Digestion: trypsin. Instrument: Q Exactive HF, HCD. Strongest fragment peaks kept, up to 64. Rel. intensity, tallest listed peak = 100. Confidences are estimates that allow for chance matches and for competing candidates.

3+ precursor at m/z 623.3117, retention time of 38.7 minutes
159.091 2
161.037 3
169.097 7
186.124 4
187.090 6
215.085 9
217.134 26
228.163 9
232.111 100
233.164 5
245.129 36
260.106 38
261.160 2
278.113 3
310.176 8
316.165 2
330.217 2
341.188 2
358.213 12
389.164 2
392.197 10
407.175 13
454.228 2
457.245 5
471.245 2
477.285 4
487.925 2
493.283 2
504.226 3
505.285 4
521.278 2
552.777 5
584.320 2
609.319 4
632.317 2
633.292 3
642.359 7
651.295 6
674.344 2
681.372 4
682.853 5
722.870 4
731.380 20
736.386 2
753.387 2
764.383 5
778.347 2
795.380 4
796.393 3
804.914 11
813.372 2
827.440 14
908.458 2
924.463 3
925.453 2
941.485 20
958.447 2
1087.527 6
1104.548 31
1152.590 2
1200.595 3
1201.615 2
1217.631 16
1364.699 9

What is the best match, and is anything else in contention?
C(+57.02)VFPFIYNGQK(+57.02)FYK - 90%

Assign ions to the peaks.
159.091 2 ?
161.037 3 ?
169.097 7 ?
186.124 4 ?
187.090 6 ?
215.085 9 ?
217.134 26 int. FP-CO
228.163 9 ?
232.111 100 a2
233.164 5 int. FI-CO
245.129 36 int. FP
260.106 38 b2
261.160 2 int. FI
278.113 3 int. YN
310.176 8 y2
316.165 2 ?
330.217 2 ?
341.188 2 ?
358.213 12 int. PFI
389.164 2 b3-H2O
392.197 10 int. FPF
407.175 13 b3
454.228 2 ?
457.245 5 y3
471.245 2 y7²⁺
477.285 4 ?
487.925 2 y11³⁺
493.283 2 ?
504.226 3 b4
505.285 4 int. FPFI
521.278 2 int. PFIY
552.777 5 y8²⁺
584.320 2 ?
609.319 4 y9²⁺
632.317 2 ?
633.292 3 ?
642.359 7 y4
651.295 6 b5
674.344 2 y10-NH3²⁺
681.372 4 ?
682.853 5 y10²⁺
722.870 4 y11-NH3²⁺
731.380 20 y11²⁺
736.386 2 a6
753.387 2 y5-NH3
764.383 5 b6
778.347 2 ?
795.380 4 ?
796.393 3 y12-NH3²⁺
804.914 11 y12²⁺
813.372 2 ?
827.440 14 y6
908.458 2 ?
924.463 3 y7-NH3
925.453 2 ?
941.485 20 y7
958.447 2 ?
1087.527 6 y8-NH3
1104.548 31 y8
1152.590 2 ?
1200.595 3 y9-NH3
1201.615 2 ?
1217.631 16 y9
1364.699 9 y10